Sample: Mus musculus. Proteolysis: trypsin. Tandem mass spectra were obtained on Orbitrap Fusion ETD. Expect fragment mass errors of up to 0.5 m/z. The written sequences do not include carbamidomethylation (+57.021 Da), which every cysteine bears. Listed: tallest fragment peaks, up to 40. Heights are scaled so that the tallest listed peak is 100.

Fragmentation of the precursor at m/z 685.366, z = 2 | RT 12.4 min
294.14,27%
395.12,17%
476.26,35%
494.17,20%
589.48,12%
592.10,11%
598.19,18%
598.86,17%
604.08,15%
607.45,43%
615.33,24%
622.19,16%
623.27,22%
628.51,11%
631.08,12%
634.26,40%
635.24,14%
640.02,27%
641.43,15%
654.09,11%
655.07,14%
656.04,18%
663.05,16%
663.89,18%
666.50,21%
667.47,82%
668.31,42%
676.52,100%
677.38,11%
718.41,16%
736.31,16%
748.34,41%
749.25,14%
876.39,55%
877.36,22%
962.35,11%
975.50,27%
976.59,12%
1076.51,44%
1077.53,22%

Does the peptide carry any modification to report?
The answer is no.

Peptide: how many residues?
It contains 12 residues.

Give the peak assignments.
634.26 [y5], 748.34 [y6], 876.39 [y7], 975.50 [y8], 1076.51 [y9], 607.45 [y10++], 395.12 [b4], 494.17 [b5], 622.19 [b6], 736.31 [b7], 962.35 [b9], 476.26 [b5-H2O], 718.41 [b7-H2O], 294.14 [y2 or b3], 676.52 [p-H2O++], 635.24 [y5 isotope], 749.25 [y6 isotope], 877.36 [y7 isotope], 976.59 [y8 isotope], 1077.53 [y9 isotope]

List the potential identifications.
GVHTVKNPENFK, probability 99%

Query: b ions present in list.
b4, b5, b6, b7 and b9.

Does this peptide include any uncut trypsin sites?
No cut occurred after K6, so the count is 1.

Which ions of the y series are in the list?
y5, y6, y7, y8, y9 and y10.

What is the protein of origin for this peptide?
Lysosome-associated membrane glycoprotein 2 (Lamp2, P17047), residues 129 to 140.